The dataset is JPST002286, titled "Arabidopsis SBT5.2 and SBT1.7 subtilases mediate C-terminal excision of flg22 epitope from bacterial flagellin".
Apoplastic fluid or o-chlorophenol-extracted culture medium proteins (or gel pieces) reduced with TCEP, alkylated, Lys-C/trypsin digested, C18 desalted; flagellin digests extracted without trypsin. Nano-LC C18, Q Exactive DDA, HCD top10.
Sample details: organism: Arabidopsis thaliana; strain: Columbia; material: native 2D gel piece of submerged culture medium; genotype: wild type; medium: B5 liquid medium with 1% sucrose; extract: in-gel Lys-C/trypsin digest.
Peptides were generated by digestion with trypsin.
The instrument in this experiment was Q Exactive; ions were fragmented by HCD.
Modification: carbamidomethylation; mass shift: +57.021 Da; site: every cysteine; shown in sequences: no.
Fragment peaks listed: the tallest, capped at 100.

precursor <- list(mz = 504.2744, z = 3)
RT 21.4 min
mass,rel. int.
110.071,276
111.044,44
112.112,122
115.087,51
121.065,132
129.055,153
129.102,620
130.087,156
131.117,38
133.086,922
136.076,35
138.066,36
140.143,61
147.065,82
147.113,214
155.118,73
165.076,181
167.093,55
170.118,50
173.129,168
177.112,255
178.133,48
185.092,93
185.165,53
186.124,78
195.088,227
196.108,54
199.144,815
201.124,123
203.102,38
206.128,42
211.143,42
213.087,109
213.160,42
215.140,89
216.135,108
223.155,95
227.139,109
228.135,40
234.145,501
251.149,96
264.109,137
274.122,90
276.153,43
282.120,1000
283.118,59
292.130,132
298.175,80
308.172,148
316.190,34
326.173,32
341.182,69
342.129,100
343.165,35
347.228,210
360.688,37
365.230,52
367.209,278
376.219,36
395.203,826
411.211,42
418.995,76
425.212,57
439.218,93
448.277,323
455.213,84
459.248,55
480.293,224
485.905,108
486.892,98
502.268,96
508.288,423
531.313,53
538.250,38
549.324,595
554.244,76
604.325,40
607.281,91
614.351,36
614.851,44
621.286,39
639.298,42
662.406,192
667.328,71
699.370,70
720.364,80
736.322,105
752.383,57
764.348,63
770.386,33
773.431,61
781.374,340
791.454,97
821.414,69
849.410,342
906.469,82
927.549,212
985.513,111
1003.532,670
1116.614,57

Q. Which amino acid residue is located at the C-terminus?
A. The residue is lysine (K).

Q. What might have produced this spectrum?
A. LSGHIPDELTTLSK
Conf.: 99%
Alternatives: none close

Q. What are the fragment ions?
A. imm. H (110.071); y1-H2O (129.102); y1-NH3 (130.087); y1 (147.113); a2 (173.129); b2 (201.124); y2-H2O (216.135); y2 (234.145); internal SGH-H2O (264.109); internal SGH (282.120); internal GHI (308.172); internal IPD (326.173); internal PDE (342.129); y3 (347.228); b7^2 (360.688); a4 (367.209); b4 (395.203); b8^2 (425.212); y4 (448.277); internal IPDE (455.213); a5 (480.293); y9^2 (502.268); b5 (508.288); y5-H2O (531.313); y5 (549.324); y6 (662.406); y13^2 (699.370); b7 (720.364); y7-H2O (773.431); y7 (791.454); a8 (821.414); b8 (849.410); y8 (906.469); y9-H2O (985.513); y9 (1003.532); y10 (1116.614)

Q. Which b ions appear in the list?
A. b2, b4, b5, b7 and b8.

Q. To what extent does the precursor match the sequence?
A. The calculated value is m/z 504.2752, and the resulting error is -1.7 ppm.

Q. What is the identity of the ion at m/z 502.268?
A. m/z 502.268: y9^2, the last 9 residues (PDELTTLSK), charge 2+.

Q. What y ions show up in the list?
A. y1, y2, y3, y4, y5, y6, y7, y8, y9, y10 and y13.